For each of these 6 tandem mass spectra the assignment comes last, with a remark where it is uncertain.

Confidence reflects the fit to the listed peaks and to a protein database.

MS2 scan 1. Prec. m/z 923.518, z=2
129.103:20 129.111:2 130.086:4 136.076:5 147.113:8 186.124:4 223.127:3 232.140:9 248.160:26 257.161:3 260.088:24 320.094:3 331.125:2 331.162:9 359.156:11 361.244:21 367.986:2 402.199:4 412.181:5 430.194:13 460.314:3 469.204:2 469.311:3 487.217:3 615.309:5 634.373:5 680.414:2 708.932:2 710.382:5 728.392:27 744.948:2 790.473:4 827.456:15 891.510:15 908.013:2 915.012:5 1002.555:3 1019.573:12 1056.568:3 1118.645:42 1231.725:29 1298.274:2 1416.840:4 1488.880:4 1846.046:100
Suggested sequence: SGDVAGKIVQTGVSSVLTK
Chance of being right: 99%
Molecular formula: C79H140N22O28; Calculated monoisotopic mass: 1845.0207 Da; Explained intensity: 72%; Observed mass: 1845.021 Da
Peak assignments: 129.103 y1-18, 130.086 y1-17, 147.113 y1, 186.124 int(GK), 248.160 y2, 257.161 int(AGK), 260.088 b3, 331.162 a4, 359.156 b4, 361.244 y3, 402.199 a5, 412.181 b5-18, 430.194 b5, 460.314 y4, 469.204 b6-18, 469.311 int(KIVQ), 487.217 b6, 615.309 b7, 634.373 y6, 680.414 y13(2+), 708.932 y14(2+), 710.382 b8-18, 728.392 b8, 790.473 y8, 827.456 b9, 891.510 y9, 915.012 precursor-17(2+), 1002.555 y10-17, 1019.573 y10, 1056.568 b11, 1118.645 y11, 1231.725 y12, 1416.840 y14

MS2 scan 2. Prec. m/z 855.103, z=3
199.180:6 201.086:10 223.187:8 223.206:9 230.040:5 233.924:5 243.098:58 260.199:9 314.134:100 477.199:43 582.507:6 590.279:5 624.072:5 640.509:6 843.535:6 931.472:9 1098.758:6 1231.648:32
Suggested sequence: [+42.0106]-AEAYILINC[+57.0215]ELGSEDNVIKELK
Chance of being right: 90%
Molecular formula: C112H183N27O39S; Calculated monoisotopic mass: 2562.2887 Da; Explained intensity: 81%; Observed mass: 2562.287 Da
Peak assignments: 201.086 int(EA), 243.098 b2, 260.199 y2, 314.134 b3, 477.199 b4, 590.279 b5, 843.535 y7, 1231.648 y11

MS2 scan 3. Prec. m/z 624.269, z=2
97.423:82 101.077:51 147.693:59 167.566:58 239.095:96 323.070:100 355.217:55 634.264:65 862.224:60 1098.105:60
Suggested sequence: AGEENLC[+57.0215]DSPR
Chance of being right: 60%
Competing matches: other, 40%
Observed mass: 1246.523 Da
Peak assignments: 634.264 y5

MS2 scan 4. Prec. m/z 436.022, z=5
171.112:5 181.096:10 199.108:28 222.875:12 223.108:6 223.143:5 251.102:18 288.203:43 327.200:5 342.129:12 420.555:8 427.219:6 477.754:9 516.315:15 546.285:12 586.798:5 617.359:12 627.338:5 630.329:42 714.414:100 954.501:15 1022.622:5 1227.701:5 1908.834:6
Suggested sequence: NGLKPEDYPAHFEEVRFK
Chance of being right: 60%
Competing matches: other, 40%
Observed mass: 2175.074 Da
Peak assignments: 342.129 int(PED), 420.555 y10(3+), 477.754 y7(2+), 546.285 y8(2+), 630.329 y10(2+), 954.501 y7

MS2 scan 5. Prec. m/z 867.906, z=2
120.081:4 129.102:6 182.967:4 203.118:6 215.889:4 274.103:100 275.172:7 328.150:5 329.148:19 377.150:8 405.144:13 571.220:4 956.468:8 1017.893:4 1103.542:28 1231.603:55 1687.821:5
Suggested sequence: TGDMVQFFEEYLGAK
Chance of being right: 90%
Molecular formula: C79H115N17O25S; Calculated monoisotopic mass: 1733.7971 Da; Explained intensity: 81%; Observed mass: 1733.797 Da
Peak assignments: 120.081 imm(F), 129.102 y1-18, 274.103 b3, 275.172 y3, 377.150 a4, 405.144 b4, 956.468 y8, 1103.542 y9, 1231.603 y10

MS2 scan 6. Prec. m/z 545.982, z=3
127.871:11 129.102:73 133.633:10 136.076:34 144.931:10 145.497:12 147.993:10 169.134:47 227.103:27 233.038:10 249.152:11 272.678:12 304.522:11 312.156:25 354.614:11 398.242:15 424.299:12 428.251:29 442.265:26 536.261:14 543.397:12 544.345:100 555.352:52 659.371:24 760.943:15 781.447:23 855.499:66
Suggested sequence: KVVDLPEPVDPKTAK
Chance of being right: 90%
Molecular formula: C74H126N18O23; Calculated monoisotopic mass: 1634.9243 Da; Explained intensity: 67%; Observed mass: 1634.924 Da
Peak assignments: 129.102 y1-18, 227.103 int(PE), 272.678 y5(2+), 312.156 int(PVD), 398.242 int(PKTA), 428.251 y8(2+), 442.265 b4, 544.345 y5, 555.352 b5, 659.371 y6, 781.447 b7, 855.499 y8

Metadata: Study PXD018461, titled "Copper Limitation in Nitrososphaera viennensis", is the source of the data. organism=Nitrososphaera viennensis EN76. The study examines how the soil ammonia-oxidizing archaeon Nitrososphaera viennensis responds to copper limitation induced by the chelator TETA. Transcriptomics compared copper-limited and copper-replete cultures. Proteomics covered only two copper-limited cultures harvested on day 13, with no control proteomes. Digestion was done with trypsin. Measured on Q Exactive Plus. Multiply charged fragments may be listed at their singly charged m/z, since the data were charge-deconvoluted.